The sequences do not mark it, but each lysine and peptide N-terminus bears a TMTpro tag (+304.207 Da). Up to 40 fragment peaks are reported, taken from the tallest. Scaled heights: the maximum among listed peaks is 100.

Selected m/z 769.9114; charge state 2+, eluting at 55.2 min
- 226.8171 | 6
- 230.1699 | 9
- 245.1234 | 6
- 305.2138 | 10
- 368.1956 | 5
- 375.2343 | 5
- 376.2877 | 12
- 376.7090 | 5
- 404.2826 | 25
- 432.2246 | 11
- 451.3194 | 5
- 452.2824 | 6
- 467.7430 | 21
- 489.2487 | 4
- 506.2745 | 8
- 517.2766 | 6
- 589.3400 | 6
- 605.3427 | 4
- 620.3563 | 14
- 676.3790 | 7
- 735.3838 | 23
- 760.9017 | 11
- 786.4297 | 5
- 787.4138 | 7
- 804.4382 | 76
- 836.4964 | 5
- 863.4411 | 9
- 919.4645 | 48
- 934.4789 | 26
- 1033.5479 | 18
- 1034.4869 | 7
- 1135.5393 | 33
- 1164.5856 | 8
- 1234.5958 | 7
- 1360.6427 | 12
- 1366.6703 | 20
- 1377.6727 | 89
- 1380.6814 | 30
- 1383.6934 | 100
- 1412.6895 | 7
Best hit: VTDDQAVMLSR
Probability: 0.99
Mods: only the fixed ones
Theoretical neutral mass: 1537.8095 Da
Share of listed intensity explained: 51%
Backbone bonds with an ion: 8 of 10
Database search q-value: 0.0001
Organism: Bdellovibrio bacteriovorus
Neutral mass: 1537.808 Da
Residues the ladder does not order: L9-R11
Annotated peaks: 375.2343: y3+; 506.2745: y4+; 605.3427: y5+; 676.3790: y6+; 804.4382: y7+; 919.4645: y8+; 1034.4869: y9+; 1135.5393: y10+; 404.2826: b1+; 620.3563: b3+; 735.3838: b4+; 863.4411: b5+; 934.4789: b6+; 1033.5479: b7+; 1164.5856: b8+; 245.1234: y2-NH3+; 489.2487: y4-NH3+; 786.4297: y7-H2O+; 787.4138: y7-NH3+; 376.2877: a1+; 760.9017: precursor-H2O++; 305.2138: whole tag

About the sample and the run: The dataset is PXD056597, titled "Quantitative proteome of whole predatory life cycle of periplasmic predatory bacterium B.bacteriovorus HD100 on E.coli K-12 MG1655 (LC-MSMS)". Sample organism: Bdellovibrio bacteriovorus HD100. Sample details: strain: HD100 and K-12 MG1655; material: cell pellet; genotype: wild type; medium: Ca/HEPES buffer. Peptides were produced with trypsin as the protease. Acquisition was done on Orbitrap Fusion Lumos.